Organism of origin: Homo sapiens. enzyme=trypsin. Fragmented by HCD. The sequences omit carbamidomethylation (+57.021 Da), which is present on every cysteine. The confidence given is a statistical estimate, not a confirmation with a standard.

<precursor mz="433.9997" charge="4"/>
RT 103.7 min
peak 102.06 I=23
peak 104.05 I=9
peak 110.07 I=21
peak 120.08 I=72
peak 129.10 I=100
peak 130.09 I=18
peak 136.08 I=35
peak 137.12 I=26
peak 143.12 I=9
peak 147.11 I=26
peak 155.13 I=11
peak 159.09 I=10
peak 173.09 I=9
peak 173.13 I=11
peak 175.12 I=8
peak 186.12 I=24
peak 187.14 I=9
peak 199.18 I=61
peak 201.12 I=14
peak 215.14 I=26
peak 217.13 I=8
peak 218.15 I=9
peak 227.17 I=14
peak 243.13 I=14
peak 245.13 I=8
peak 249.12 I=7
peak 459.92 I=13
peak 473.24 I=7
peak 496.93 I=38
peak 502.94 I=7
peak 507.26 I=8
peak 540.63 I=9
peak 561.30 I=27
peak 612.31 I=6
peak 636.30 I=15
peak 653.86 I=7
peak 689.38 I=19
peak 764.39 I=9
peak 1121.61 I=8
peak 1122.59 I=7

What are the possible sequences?
LLEAGKPFIKEASMAK [confident]

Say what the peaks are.
102.06 -> imm. E; 104.05 -> imm. M; 120.08 -> imm. F; 129.10 -> y1-H2O; 130.09 -> y1-NH3; 147.11 -> y1; 186.12 -> int. GK; 199.18 -> a2; 201.12 -> y2-NH3; 215.14 -> int. LE-CO; 218.15 -> y2; 227.17 -> b2; 243.13 -> int. LE; 245.13 -> y5-H2O^2; 459.92 -> y13^3; 502.94 -> y14^3; 507.26 -> y5; 540.63 -> y15^3; 561.30 -> y10^2; 636.30 -> y6; 653.86 -> y12^2; 689.38 -> y13^2; 764.39 -> y7; 1121.61 -> y10

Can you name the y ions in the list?
y1, y2, y5, y6, y7, y10, y12, y13, y14 and y15.

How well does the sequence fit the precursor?
Since the calculated m/z is 433.9971, the error works out to +6.0 ppm.